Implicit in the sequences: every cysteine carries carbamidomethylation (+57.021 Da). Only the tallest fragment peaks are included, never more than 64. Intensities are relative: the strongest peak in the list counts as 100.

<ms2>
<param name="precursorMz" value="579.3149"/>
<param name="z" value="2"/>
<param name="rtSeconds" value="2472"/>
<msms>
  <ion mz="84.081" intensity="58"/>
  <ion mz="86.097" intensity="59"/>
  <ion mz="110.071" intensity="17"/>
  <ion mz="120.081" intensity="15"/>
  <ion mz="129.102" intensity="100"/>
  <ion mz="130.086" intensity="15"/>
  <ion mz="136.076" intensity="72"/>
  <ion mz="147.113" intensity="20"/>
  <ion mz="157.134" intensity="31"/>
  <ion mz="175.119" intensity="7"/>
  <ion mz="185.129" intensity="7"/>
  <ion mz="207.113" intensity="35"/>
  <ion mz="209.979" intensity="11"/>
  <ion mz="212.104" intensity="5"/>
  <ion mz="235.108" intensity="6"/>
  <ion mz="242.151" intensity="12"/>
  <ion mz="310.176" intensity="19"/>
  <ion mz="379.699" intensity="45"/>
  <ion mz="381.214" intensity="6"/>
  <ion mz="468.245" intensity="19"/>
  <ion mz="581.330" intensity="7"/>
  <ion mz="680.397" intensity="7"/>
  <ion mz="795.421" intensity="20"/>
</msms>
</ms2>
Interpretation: AYKDVLSAYK
Assignment confidence: 0.99
Formula: C54H84N12O16
Precursor error: +2.1 ppm
Cleavages seen: 8 of 9
From protein: 40S ribosomal protein S6 (BN1205_008650, B9PVR5)
Taxon: Toxoplasma gondii
Annotation: {"y(1)+": 147.113, "y(2)+": 310.176, "y(3)+": 381.214, "y(4)+": 468.245, "y(5)+": 581.330, "y(6)+": 680.397, "y(7)+": 795.421, "b(2)+": 235.108, "y(1)-H2O+": 129.102, "y(1)-NH3+": 130.086, "a(2)+": 207.113, "immonium K-NH3": 84.081, "immonium L/I": 86.097, "immonium Y": 136.076}

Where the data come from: Organism: Toxoplasma gondii RH. Sample details: strain: RH; material: tachyzoites (purified from human foreskin fibroblasts); treatment: biotin 160 µM; time: 18 h; medium: D10 medium on human foreskin fibroblasts; extract: streptavidin pull-down of biotinylated proteins, on-bead trypsin digest. Proteins were proteolysed with trypsin. The experiment used Q Exactive as its mass spectrometer.